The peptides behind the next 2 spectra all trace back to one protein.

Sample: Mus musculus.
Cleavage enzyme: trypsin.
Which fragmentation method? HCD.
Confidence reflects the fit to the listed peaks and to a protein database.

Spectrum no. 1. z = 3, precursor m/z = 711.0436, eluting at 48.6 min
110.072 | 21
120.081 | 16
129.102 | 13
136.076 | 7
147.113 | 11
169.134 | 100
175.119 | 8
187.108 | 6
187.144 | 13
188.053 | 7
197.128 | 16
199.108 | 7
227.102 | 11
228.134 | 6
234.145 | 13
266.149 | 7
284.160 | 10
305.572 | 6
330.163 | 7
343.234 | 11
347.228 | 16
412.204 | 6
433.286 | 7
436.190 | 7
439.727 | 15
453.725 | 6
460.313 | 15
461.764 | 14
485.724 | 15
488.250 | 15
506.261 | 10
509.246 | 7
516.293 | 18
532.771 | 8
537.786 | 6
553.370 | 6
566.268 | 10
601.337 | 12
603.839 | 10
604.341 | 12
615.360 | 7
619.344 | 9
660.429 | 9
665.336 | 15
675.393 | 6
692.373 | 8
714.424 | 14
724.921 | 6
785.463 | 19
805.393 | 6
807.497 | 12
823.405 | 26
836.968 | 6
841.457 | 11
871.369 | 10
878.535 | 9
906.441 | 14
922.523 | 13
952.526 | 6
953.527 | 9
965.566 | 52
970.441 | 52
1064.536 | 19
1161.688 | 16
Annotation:
m/z 147.11: y1
m/z 234.15: y2
m/z 347.23: y3
m/z 460.31: y4
m/z 660.43: y6
m/z 807.50: y7
m/z 878.54: y8
m/z 965.57: y9
m/z 1161.69: y11
m/z 187.11: b2
m/z 509.25: b5
m/z 566.27: b6
m/z 665.34: b7
m/z 823.41: b9
m/z 412.20: b9^2
m/z 970.44: b10
m/z 485.72: b10^2
m/z 129.10: y1-H2O
m/z 805.39: b9-H2O
m/z 906.44: b10-CH4SO
m/z 266.15: internal PVS-H2O
m/z 284.16: internal PVS
m/z 110.07: imm(H)
m/z 120.08: imm(F)
Candidates:
  VSANHGVTGM[Oxidation]PVSAFTVILSK 99%

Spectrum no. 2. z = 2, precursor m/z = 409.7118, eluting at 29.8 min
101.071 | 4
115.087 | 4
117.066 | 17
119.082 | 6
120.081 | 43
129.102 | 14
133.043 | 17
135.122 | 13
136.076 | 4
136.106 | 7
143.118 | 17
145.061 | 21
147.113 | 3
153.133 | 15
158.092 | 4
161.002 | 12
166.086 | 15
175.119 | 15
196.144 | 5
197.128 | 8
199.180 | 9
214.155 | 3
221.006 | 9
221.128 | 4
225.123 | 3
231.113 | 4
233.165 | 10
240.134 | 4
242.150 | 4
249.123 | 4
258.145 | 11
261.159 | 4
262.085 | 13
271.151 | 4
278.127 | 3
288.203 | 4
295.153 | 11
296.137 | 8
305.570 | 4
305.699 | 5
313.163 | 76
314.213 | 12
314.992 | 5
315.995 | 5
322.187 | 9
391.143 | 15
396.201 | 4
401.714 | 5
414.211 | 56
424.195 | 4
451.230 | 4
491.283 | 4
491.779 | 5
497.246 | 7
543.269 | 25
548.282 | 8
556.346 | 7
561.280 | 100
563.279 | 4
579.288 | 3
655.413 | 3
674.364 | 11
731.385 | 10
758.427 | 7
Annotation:
m/z 153.13: y1
m/z 313.16: y2
m/z 414.21: y3
m/z 561.28: y4
m/z 674.36: y5
m/z 731.39: y6
m/z 145.06: b2
m/z 258.15: b3
m/z 135.12: y1-H2O
m/z 136.11: y1-NH3
m/z 295.15: y2-H2O
m/z 296.14: y2-NH3
m/z 396.20: y3-H2O
m/z 543.27: y4-H2O
m/z 240.13: b3-H2O
m/z 117.07: a2
m/z 221.13: internal FT-CO
m/z 231.11: internal FT-H2O
m/z 233.17: internal IF-CO
m/z 249.12: internal FT
m/z 261.16: internal IF
m/z 262.09: internal TC[Carbamidomethyl]
m/z 120.08: imm(F)
m/z 133.04: imm(C(cam))
Candidates:
  SGIFTC[Carbamidomethyl]K[Label:13C(6)] 99%

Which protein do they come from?
Collagen alpha-1(X) chain (Col10a1, Q05306).

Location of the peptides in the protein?
VSANHGVTGMPVSAFTVILSK (540-560), SGIFTCK (586-592).

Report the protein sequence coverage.
The protein has 680 residues and they cover 28 of them (4%).